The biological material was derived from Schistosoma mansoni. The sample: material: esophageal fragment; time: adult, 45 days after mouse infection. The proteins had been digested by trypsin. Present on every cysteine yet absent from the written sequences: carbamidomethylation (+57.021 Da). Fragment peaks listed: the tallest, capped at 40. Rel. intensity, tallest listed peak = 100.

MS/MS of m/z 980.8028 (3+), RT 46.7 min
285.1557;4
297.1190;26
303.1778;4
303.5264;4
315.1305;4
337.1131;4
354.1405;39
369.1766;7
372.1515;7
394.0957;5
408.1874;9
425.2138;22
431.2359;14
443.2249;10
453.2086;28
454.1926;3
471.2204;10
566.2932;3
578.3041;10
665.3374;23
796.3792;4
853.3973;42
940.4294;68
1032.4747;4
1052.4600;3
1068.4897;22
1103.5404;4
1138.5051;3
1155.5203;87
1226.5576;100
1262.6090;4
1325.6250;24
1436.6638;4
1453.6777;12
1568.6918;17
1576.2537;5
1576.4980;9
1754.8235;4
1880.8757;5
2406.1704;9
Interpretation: EGQGVISLQM(ox)GAGKDQVASQSGMSFGAQR [very high]
Modifications: oxidation on M10 | Elemental formula: C120H198N38O44S2 | Calculated mass: 2939.3866 Da | Precursor error: +0.0 ppm | Explained intensity: 84% | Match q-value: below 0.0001 | Measured neutral mass: 2939.387 Da | Order not shown by the fragments: E1-Q3, I6-D15, G26-A27, Q28-R29
Labelled peaks: internal QGV at 285.1557, b3-H2O at 297.1190, y2 at 303.1778, b3 at 315.1305, b4-H2O at 354.1405, b4 at 372.1515, y4 at 431.2359, a5 at 443.2249, b5-H2O at 453.2086, b5-NH3 at 454.1926, b5 at 471.2204, b6-H2O at 566.2932, y5 at 578.3041, y6 at 665.3374, y7 at 796.3792, y8 at 853.3973, y9 at 940.4294, y10 at 1068.4897, y11 at 1155.5203, y12 at 1226.5576, y13 at 1325.6250, y14-NH3 at 1436.6638, y14 at 1453.6777, y24-CH4SO at 2406.1704